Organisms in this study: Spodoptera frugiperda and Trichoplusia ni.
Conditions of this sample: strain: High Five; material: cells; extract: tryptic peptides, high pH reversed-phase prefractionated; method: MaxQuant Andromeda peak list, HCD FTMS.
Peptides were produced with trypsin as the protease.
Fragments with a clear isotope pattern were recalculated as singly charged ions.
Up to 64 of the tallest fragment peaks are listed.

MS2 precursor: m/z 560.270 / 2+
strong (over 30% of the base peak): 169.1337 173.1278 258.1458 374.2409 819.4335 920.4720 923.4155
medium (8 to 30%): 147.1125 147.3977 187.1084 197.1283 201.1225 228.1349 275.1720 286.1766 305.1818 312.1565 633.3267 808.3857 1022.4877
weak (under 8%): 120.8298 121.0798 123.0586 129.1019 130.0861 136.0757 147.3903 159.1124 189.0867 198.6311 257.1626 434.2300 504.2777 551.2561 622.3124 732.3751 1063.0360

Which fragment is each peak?
y1-H2O: 129.10
y1-NH3: 130.09
y1: 147.11
a2: 169.13
y2-NH3: 187.11
internal-TS: 189.09
b2: 197.13
y3: 305.18
b3: 312.16
y4: 434.23
parent-H2O²⁺: 551.26
y6: 622.31
y7: 808.39
y8: 923.42
y9: 1022.49

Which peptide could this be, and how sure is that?
PVDWTSETGK, secure

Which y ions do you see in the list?
y1, y3, y4, y6, y7, y8 and y9.